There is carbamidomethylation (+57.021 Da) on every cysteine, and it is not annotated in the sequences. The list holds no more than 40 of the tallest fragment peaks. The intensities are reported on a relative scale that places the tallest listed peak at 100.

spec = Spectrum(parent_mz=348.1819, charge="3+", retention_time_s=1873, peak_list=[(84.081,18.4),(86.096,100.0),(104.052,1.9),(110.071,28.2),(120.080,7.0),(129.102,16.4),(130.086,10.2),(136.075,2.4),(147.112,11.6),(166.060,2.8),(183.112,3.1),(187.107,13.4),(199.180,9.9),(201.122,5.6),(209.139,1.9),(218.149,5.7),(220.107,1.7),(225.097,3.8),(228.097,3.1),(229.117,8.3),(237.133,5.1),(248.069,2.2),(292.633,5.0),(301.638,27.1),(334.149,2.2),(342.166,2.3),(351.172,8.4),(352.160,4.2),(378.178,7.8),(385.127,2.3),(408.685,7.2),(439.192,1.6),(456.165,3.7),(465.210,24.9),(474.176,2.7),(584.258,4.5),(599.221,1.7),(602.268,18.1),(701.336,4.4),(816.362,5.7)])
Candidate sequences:
1. LLDVHSCAK [99%]
Formula: C44H75N13O14S | Mass error: -3.7 ppm | Explained intensity: 89% | Bonds covered: 7 of 8 | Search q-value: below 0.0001 | Protein match: Guanylate cyclase (MEDL_20073, A0A8S3RGD5) | Species: Mytilus edulis | Order not fixed by the main ion series: none
Ion assignments: 147.112 = y1 | 218.149 = y2 | 378.178 = y3 | 465.210 = y4 | 602.268 = y5 | 301.638 = y5²⁺ | 701.336 = y6 | 351.172 = y6²⁺ | 816.362 = y7 | 408.685 = y7²⁺ | 129.102 = y1-H2O | 130.086 = y1-NH3 | 201.122 = y2-NH3 | 584.258 = y5-H2O | 292.633 = y5-H2O²⁺ | 342.166 = y6-H2O²⁺ | 199.180 = a2 | 209.139 = int VH-CO | 225.097 = int HS | 229.117 = int LD | 237.133 = int VH | 248.069 = int SC | 352.160 = int DVH | 385.127 = int HSC | 439.192 = int DVHS | 456.165 = int HSCA | 84.081 = imm(K-NH3) | 86.096 = imm(L/I) | 110.071 = imm(H)

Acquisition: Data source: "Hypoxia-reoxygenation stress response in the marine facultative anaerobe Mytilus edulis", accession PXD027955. The biological source of the sample is Mytilus edulis. Sample details: material: digestive gland mitochondria; extract: phosphoprotein enrichment; treatment: hypoxia-reoxygenation (10 min anoxia, 15 min reoxygenation). The digesting enzyme was trypsin. The instrument in this experiment was Q Exactive.